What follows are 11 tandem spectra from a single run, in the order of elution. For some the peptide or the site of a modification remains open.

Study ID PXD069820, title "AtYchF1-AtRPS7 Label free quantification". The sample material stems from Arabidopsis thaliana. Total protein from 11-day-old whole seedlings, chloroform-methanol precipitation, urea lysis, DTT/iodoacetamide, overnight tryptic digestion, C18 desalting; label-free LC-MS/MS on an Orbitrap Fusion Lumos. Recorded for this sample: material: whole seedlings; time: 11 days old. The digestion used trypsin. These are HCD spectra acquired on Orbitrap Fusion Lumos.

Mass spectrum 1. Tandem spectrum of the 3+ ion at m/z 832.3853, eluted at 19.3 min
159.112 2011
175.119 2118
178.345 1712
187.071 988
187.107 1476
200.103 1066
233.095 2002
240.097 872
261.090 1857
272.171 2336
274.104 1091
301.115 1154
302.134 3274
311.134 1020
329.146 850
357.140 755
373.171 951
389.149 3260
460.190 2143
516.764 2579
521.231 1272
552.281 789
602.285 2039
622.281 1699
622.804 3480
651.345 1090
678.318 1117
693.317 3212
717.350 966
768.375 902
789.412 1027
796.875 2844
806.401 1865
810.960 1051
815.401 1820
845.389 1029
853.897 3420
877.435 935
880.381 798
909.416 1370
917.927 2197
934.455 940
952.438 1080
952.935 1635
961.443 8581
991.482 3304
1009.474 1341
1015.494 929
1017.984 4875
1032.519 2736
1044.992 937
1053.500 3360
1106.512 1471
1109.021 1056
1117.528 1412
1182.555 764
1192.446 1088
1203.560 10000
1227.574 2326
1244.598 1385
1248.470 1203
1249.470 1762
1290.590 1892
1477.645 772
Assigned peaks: 175.119 y1+ +R | 272.171 y2+ +P | 1032.519 y11+ | 516.764 y11++ | 1244.598 y13+ +PD | 622.804 y13++ | 796.875 y16++ +GYQ | 853.897 y17++ +N | 917.927 y18++ +Q | 961.443 y19++ +S | 1017.984 y20++ +L | 1053.500 y21++ +A | 1117.528 y22++ +Q | 261.090 b2+ +ME | 389.149 b3+ +Q | 460.190 b4+ +A | 1015.494 y11-NH3+ | 1227.574 y13-NH3+ | 678.318 y14-NH3++ | 845.389 y17-NH3++ | 909.416 y18-NH3++ | 952.438 y19-H2O++ | 952.935 y19-NH3++ | 1009.474 y20-NH3++ | 1044.992 y21-NH3++ | 1109.021 y22-NH3++ | 233.095 a2+ | 200.103 QA internal | 311.134 EQA-H2O internal | 329.146 EQA internal
Candidate: MEQALSQNGYQPDTSSAGSGGRPR at M+1
P(correct): 0.99
Next best: n/a
Cleavages seen: 11 of 23
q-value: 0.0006

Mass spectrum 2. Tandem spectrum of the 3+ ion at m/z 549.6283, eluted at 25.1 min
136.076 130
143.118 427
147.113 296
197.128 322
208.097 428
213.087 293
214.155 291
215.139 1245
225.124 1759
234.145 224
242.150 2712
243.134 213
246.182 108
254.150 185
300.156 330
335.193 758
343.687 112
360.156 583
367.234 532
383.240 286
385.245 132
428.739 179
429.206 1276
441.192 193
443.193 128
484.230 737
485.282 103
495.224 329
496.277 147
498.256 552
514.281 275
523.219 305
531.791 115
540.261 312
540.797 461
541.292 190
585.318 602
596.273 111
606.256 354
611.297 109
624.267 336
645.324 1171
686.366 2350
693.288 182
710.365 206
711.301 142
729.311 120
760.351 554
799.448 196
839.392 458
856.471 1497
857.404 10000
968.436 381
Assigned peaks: 147.113 y1+ +K | 215.139 b2+ +LT | 385.245 b4+ +GI | 514.281 b5+ +E | 645.324 b6+ +M | 686.366 b12++ | 197.128 b2-H2O+ | 254.150 b3-H2O+ | 367.234 b4-H2O+ | 496.277 b5-H2O+
Candidate: LTGIEMRGERDLQK at M+1
P(correct): 0.20
Next best: LQSIVQESEDLKEK at M+1 (0.10)
The evidence is split between these peptides.

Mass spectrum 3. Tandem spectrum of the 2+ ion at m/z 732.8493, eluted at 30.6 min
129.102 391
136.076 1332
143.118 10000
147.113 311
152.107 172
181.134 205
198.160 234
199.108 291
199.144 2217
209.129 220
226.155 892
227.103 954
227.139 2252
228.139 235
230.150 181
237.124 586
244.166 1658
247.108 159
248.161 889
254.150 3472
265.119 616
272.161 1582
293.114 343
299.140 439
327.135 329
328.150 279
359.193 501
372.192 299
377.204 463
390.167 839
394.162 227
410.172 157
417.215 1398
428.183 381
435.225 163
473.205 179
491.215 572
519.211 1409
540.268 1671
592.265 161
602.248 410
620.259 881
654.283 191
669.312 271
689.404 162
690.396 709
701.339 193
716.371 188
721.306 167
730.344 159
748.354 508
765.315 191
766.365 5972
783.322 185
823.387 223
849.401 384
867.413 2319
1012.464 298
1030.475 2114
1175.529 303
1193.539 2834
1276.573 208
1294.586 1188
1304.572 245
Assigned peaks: 147.113 y1+ +K | 248.161 y2+ +T | 377.204 y3+ +E | 540.268 y4+ +Y | 669.312 y5+ +E | 766.365 y6+ +P | 867.413 y7+ +T | 1030.475 y8+ +Y | 1193.539 y9+ +Y | 1294.586 y10+ +T | 272.161 b2+ +[+57.0215]-LT | 435.225 b3+ +Y | 129.102 y1-H2O+ | 230.150 y2-H2O+ | 359.193 y3-H2O+ | 748.354 y6-H2O+ | 849.401 y7-H2O+ | 1012.464 y8-H2O+ | 1175.529 y9-H2O+ | 1276.573 y10-H2O+ | 254.150 b2-H2O+ | 417.215 b3-H2O+ | 143.118 a1+ | 244.166 a2+ | 199.108 TP internal | 227.103 PE internal | 237.124 TY-CO internal | 247.108 TY-H2O internal | 265.119 TY internal | 293.114 EY internal | 299.140 YY-CO internal | 327.135 YY internal | 328.150 TPE internal | 390.167 PEY internal | 394.162 YET internal | 410.172 TYY-H2O internal | 428.183 TYY internal | 491.215 YTPE internal | 519.211 PEYE internal | 620.259 PEYET internal | 136.076 immonium Y
Candidate: [+57.0215]-LTYYTPEYETK
P(correct): 0.80
Next best: n/a

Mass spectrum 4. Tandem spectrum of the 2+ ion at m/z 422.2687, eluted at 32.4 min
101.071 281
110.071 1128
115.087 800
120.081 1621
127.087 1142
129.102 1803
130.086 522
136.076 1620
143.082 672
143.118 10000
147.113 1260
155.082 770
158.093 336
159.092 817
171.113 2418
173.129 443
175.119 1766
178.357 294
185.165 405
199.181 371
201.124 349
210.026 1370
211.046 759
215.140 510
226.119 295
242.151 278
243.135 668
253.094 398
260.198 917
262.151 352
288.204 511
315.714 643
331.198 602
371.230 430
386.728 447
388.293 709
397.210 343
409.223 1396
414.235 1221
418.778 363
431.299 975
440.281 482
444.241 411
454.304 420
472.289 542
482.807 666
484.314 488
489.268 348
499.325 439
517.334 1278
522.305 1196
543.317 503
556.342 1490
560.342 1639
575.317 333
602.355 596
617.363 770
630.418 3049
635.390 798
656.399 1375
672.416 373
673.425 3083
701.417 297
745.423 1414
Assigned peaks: 147.113 y1+ +K | 260.198 y2+ +I | 431.299 y3+ +K[+43.0058] | 560.342 y4+ +E | 673.425 y5+ +L | 171.113 b2+ +GI | 129.102 y1-H2O+ | 130.086 y1-NH3+ | 543.317 y4-NH3+ | 656.399 y5-NH3+ | 143.118 a2+ | 414.235 LEK[+43.0058] internal
Candidate: GILEK[+43.0058]IK
P(correct): 0.55
Next best: [+43.0058]-GILEKIK (0.35)
The fragments leave the site open.

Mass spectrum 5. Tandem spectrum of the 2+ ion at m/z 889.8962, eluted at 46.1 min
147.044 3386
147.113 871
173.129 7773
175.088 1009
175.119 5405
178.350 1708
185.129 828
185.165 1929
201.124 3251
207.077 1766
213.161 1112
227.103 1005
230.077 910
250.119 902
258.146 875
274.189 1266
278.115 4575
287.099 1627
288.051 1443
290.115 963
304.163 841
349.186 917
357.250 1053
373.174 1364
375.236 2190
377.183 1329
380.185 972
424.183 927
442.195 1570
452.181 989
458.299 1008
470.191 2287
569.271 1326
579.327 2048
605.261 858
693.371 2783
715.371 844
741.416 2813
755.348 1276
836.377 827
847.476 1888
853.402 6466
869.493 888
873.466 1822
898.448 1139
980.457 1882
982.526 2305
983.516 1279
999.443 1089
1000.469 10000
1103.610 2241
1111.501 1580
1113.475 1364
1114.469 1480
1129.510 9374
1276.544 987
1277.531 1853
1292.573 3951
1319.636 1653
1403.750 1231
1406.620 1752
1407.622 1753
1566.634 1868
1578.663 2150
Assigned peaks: 175.119 y1+ +R | 274.189 y2+ +V | 375.236 y3+ +T | 579.327 y5+ +GF | 693.371 y6+ +N | 853.402 y7+ +C[+57.0215] | 1000.469 y8+ +F | 1129.510 y9+ +E | 1292.573 y10+ +Y | 1406.620 y11+ +N | 1578.663 y13+ +GD | 201.124 b2+ +SL | 258.146 b3+ +G | 373.174 b4+ +D | 836.377 y7-NH3+ | 1111.501 y9-H2O+ | 470.191 b5-NH3+ | 173.129 a2+ | 230.077 DN internal | 250.119 NY-CO internal | 278.115 NY internal | 287.099 GDN internal | 1407.622 y11+ 13C
Candidate: SLGDNYEFC[+57.0215]NGFTVR
P(correct): 0.99
Next best: n/a
Mass error: +2.7 ppm
Cleavages seen: 12 of 14
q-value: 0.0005
Termini: one end was not made by the enzyme

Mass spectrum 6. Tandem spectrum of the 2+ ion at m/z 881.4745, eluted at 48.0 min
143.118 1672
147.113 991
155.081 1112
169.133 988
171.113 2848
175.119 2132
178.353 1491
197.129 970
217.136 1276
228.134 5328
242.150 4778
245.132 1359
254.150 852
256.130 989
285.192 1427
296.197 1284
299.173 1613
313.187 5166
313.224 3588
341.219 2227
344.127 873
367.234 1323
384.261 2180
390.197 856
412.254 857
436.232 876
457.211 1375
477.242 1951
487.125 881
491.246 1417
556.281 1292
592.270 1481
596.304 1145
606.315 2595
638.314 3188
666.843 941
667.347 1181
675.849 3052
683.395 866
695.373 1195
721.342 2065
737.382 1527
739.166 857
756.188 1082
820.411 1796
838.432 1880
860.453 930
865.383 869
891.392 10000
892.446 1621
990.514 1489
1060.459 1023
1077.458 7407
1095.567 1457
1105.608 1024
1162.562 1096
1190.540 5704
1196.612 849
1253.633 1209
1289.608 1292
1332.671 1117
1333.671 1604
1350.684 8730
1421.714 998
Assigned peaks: 147.113 y1+ +K | 390.197 y3+ +NE | 491.246 y4+ +T | 638.314 y5+ +F | 737.382 y6+ +V | 838.432 y7+ +T | 1095.567 y10+ +GSL | 1196.612 y11+ +T | 1253.633 y12+ +G | 1350.684 y13+ +P | 675.849 y13++ | 1421.714 y14+ +A | 171.113 b2+ +VA | 228.134 b3+ +G | 341.219 b4+ +L | 412.254 b5+ +A | 820.411 y7-H2O+ | 1332.671 y13-H2O+ | 1333.671 y13-NH3+ | 666.843 y13-H2O++ | 143.118 a2+ | 313.224 a4+ | 384.261 a5+ | 242.150 AGL internal | 256.130 PGT internal | 313.187 AGLA internal | 667.347 y13-H2O++ 13C
Candidate: VAGLAPGTGSLTVFTNEK
P(correct): 0.99
Next best: n/a
Mass error: +2.0 ppm
Cleavages seen: 13 of 17
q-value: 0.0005
Termini: one end was not made by the enzyme

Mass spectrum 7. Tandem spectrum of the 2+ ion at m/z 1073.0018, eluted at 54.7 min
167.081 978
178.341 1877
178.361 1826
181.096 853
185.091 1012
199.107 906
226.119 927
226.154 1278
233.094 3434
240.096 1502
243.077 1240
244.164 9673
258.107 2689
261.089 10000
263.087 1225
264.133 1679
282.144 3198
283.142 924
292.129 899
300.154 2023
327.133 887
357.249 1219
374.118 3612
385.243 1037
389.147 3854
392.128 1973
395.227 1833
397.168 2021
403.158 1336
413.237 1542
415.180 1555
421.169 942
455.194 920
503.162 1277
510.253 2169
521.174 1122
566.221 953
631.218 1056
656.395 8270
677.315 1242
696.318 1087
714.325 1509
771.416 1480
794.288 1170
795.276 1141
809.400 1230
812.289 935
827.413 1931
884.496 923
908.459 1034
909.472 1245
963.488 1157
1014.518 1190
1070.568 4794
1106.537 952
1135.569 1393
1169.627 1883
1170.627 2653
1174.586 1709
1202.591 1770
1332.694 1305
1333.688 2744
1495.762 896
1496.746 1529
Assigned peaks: 244.164 y2+ +PK | 357.249 y3+ +I | 656.395 y6+ +PTT | 771.416 y7+ +D | 884.496 y8+ +I | 1070.568 y10+ +GE | 1169.627 y11+ +V | 1332.694 y12+ +Y | 1495.762 y13+ +Y | 261.089 b2+ +EM | 392.128 b3+ +M | 521.174 b4+ +E | 812.289 b6+ +QY | 226.154 y2-H2O+ | 243.077 b2-H2O+ | 374.118 b3-H2O+ | 503.162 b4-H2O+ | 631.218 b5-H2O+ | 794.288 b6-H2O+ | 233.094 a2+ | 181.096 PT-H2O internal | 199.107 PT internal | 240.096 EQ-H2O internal | 258.107 EQ internal | 263.087 MM internal | 264.133 QY-CO internal | 282.144 GEI-H2O internal | 292.129 QY internal | 300.154 GEI internal | 327.133 YY internal | 389.147 MEQ internal | 403.158 EQY-H2O internal | 413.237 PTTI internal | 415.180 GEID internal | 421.169 EQY internal | 1170.627 y11+ 13C | 1333.688 y12+ 13C
Candidate: EMMEQYYVGEIDPTTIPK at M+1
P(correct): 0.99
Next best: n/a
Cleavages seen: 12 of 17
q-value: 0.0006

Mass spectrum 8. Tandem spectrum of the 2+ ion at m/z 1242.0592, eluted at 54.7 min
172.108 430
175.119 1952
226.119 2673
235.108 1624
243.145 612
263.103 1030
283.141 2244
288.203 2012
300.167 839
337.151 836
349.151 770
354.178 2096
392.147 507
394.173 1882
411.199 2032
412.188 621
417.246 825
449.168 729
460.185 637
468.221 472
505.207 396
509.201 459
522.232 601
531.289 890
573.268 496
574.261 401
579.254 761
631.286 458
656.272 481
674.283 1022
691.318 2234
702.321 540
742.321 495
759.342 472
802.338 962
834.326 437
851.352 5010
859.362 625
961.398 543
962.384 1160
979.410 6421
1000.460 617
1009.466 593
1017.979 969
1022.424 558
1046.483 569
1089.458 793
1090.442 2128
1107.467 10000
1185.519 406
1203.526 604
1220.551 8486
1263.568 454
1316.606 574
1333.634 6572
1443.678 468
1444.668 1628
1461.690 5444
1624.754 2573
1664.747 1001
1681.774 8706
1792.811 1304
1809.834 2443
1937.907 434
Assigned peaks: 175.119 y1+ +R | 288.203 y2+ +L | 417.246 y3+ +E | 531.289 y4+ +N | 691.318 y5+ +C[+57.0215] | 851.352 y6+ +C[+57.0215] | 979.410 y7+ +Q | 1107.467 y8+ +Q | 1220.551 y9+ +L | 1333.634 y10+ +L | 1461.690 y11+ +Q | 1624.754 y12+ +Y | 1681.774 y13+ +G | 1809.834 y14+ +Q | 1937.907 y15+ +Q | 1017.979 y16++ +P | 1046.483 y17++ +G | 263.103 b2+ +DF | 392.147 b3+ +E | 449.168 b4+ +G | 674.283 b6+ +PQ | 802.338 b7+ +Q | 859.362 b8+ +G | 1022.424 b9+ +Y | 1263.568 b11+ +QL | 1792.811 b15+ | 834.326 y6-NH3+ | 961.398 y7-H2O+ | 962.384 y7-NH3+ | 1089.458 y8-H2O+ | 1090.442 y8-NH3+ | 1203.526 y9-NH3+ | 1316.606 y10-NH3+ | 1443.678 y11-H2O+ | 1444.668 y11-NH3+ | 1664.747 y13-NH3+ | 1009.466 y16-NH3++ | 656.272 b6-H2O+ | 235.108 a2+ | 226.119 PQ internal | 283.141 GPQ internal | 349.151 QGY internal | 354.178 PQQ internal | 411.199 GPQQ internal | 574.261 PQQGY internal | 702.321 PQQGYQ internal
Candidate: DFEGPQQGYQLLQQC[+57.0215]C[+57.0215]NELR
P(correct): 0.99
Next best: n/a
Mass error: +1.3 ppm
Cleavages seen: 18 of 19
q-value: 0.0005
Organism: Arabidopsis thaliana
Termini: one end was not made by the enzyme

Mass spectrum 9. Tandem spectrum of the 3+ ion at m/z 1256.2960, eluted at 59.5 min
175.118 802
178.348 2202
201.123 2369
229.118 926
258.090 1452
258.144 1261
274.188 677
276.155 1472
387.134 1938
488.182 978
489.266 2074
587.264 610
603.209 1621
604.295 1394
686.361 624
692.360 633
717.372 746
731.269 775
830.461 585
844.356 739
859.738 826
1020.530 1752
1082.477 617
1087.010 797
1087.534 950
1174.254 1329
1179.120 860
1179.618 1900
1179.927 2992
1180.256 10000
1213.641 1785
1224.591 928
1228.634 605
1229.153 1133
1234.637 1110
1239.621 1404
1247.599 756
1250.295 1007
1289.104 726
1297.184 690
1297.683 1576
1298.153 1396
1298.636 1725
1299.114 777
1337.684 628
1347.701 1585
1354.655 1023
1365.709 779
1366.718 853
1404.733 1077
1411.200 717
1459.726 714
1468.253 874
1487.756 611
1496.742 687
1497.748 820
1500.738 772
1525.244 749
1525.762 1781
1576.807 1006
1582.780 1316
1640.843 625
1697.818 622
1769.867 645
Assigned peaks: 276.155 y2+ +EK | 489.266 y4+ +NV | 604.295 y5+ +D | 717.372 y6+ +I | 830.461 y7+ +L | 1365.709 y12+ | 1179.120 y20++ | 1228.634 y21++ +V | 1297.184 y22++ +H | 1347.701 y23++ +T | 1468.253 y25++ +QL | 1640.843 y28++ +ETD | 1179.927 y30+++ +PC[+57.0215] | 229.118 b2+ +EV | 1525.244 b26++ | 258.144 y2-H2O+ | 587.264 y5-NH3+ | 1459.726 b25-H2O++ | 201.123 a2+ | 1250.295 prec-NH3+++ | 387.134 PC[+57.0215]E internal | 488.182 PC[+57.0215]ET internal | 603.209 PC[+57.0215]ETD internal | 731.269 PC[+57.0215]ETDQ internal | 1179.618 y20++ 13C | 1180.256 y30+++ 13C | 1297.683 y22++ 13C | 1366.718 y12+ 13C
Candidate: EVPC[+57.0215]ETDQLTHVYTFVLRPDATYSILIDNVEK at M+1
P(correct): 0.80
Next best: EVPC[+57.0215]ETDQ[+0.9840]LTHVYTFVLRPDATYSILIDNVEK (0.10)
A deamidated peptide is hard to tell from a heavier isotope of the unmodified one.

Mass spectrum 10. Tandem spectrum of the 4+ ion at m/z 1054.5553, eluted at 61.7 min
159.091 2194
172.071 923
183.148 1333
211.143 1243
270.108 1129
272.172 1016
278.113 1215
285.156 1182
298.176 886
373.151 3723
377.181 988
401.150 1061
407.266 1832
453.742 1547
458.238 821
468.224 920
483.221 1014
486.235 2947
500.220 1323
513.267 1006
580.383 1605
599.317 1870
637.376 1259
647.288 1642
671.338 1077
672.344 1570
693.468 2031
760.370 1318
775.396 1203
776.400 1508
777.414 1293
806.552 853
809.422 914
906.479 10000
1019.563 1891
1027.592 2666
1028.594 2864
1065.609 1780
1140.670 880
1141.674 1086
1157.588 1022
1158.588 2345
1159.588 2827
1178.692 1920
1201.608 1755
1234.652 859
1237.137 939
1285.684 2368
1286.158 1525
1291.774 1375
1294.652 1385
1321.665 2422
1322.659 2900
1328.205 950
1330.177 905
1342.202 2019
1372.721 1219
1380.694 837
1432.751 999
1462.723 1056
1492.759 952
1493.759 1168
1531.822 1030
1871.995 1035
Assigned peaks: 407.266 y3+ +FIK | 637.376 y5+ +MV | 809.422 y7+ +GD | 906.479 y8+ +P | 453.742 y8++ | 1019.563 y9+ +L | 1234.652 y11+ +SQ | 1531.822 y14+ +PLS | 1201.608 y21++ | 1237.137 y22++ +A | 1294.652 y23++ +D | 1330.177 y24++ +A | 1380.694 y25++ +T | 373.151 b3+ +EGW | 486.235 b4+ +I | 599.317 b5+ +I | 1065.609 b10+ | 1178.692 b11+ +L | 1291.774 b12+ +L | 1342.202 b24++ | 468.224 b4-H2O+ | 458.238 a4+ | 183.148 IP-CO internal | 211.143 IP internal | 270.108 PGD internal | 298.176 PLS internal | 401.150 PGDM internal | 500.220 PGDMV internal | 513.267 PLSSQ internal | 647.288 PGDMVF internal | 159.091 immonium W
Candidate: EGWIIGKPAILLYTADAGENWDRIPLSSQLPGDMVFIK at M+1
P(correct): 0.99
Next best: n/a
Cleavages seen: 18 of 37
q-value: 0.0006

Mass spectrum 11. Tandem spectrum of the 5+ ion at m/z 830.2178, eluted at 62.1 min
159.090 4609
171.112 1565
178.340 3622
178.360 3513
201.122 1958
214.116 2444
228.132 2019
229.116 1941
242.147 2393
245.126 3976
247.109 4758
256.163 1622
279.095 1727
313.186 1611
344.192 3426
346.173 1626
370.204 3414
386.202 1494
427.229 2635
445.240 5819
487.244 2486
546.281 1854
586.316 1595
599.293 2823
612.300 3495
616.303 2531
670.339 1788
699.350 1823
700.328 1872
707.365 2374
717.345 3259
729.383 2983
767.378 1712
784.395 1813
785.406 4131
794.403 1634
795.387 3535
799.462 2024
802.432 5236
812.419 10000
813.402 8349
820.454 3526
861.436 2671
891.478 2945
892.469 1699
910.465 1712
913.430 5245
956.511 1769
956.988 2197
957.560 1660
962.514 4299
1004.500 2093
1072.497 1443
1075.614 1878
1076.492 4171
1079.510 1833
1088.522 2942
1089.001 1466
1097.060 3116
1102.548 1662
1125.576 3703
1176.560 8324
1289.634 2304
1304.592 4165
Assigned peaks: 707.365 y6+ | 820.454 y7+ +L | 891.478 y8+ +A | 962.514 y9+ +A | 1075.614 y10+ +L | 956.511 y18++ | 1097.060 y21++ +PAI | 1125.576 y22++ +G | 670.339 b6+ | 784.395 b7+ +N | 913.430 b8+ +E | 1076.492 b9+ +Y | 1304.592 b11+ +ID | 802.432 y7-H2O+ | 794.403 y15-NH3++ | 1004.500 y19-NH3++ | 767.378 b7-NH3+ | 256.163 LAA internal | 159.090 immonium W
Candidate: IRDIDGNEYIDYVGSWGPAIIGHADDEVLAALAETMKK at M+1
P(correct): 0.90
Next best: n/a
Cleavages seen: 13 of 37
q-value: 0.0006